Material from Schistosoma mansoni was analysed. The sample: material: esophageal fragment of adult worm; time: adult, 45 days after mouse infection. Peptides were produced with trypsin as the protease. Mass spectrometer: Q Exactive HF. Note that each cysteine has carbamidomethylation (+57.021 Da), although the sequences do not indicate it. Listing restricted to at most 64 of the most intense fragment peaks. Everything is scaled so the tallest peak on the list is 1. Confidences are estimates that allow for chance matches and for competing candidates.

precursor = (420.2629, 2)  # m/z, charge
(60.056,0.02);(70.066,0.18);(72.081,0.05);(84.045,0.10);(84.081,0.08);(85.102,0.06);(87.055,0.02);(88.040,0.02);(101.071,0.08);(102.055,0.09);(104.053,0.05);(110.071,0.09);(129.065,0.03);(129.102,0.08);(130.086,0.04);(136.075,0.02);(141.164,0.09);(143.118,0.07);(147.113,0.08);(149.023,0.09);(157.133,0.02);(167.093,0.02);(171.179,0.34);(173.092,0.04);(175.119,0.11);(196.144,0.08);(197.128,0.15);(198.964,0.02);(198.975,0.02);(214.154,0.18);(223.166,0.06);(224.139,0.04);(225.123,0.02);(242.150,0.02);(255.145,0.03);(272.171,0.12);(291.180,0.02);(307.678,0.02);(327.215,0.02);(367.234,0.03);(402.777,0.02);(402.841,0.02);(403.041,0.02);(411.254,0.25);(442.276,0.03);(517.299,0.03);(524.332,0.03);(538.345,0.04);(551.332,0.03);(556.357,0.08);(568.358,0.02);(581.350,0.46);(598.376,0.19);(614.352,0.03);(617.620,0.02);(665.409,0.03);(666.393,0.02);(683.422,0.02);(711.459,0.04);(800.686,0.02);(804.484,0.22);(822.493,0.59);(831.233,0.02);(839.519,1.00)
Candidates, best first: {"QLGIRPR": 0.60}
Measured neutral mass: 838.511 Da
Identified fragments:
(60.056,0.02) ?;(70.066,0.18) imm. P;(72.081,0.05) ?;(84.045,0.10) imm. Q-NH3;(84.081,0.08) ?;(85.102,0.06) ?;(87.055,0.02) ?;(88.040,0.02) ?;(101.071,0.08) a_1;(102.055,0.09) ?;(104.053,0.05) ?;(110.071,0.09) ?;(129.065,0.03) ?;(129.102,0.08) ?;(130.086,0.04) ?;(136.075,0.02) ?;(141.164,0.09) ?;(143.118,0.07) ?;(147.113,0.08) ?;(149.023,0.09) ?;(157.133,0.02) ?;(167.093,0.02) ?;(171.179,0.34) ?;(173.092,0.04) ?;(175.119,0.11) y_1;(196.144,0.08) ?;(197.128,0.15) ?;(198.964,0.02) ?;(198.975,0.02) ?;(214.154,0.18) a_2;(223.166,0.06) ?;(224.139,0.04) b_2-H2O;(225.123,0.02) b_2-NH3;(242.150,0.02) b_2;(255.145,0.03) y_2-NH3;(272.171,0.12) y_2;(291.180,0.02) y_5-NH3^2+;(307.678,0.02) ?;(327.215,0.02) int. GIR;(367.234,0.03) ?;(402.777,0.02) ?;(402.841,0.02) ?;(403.041,0.02) ?;(411.254,0.25) precursor-H2O^2+;(442.276,0.03) ?;(517.299,0.03) ?;(524.332,0.03) y_4-NH3;(538.345,0.04) ?;(551.332,0.03) b_5-NH3;(556.357,0.08) ?;(568.358,0.02) b_5;(581.350,0.46) y_5-NH3;(598.376,0.19) y_5;(614.352,0.03) ?;(617.620,0.02) ?;(665.409,0.03) b_6;(666.393,0.02) ?;(683.422,0.02) ?;(711.459,0.04) y_6;(800.686,0.02) ?;(804.484,0.22) ?;(822.493,0.59) ?;(831.233,0.02) ?;(839.519,1.00) precursor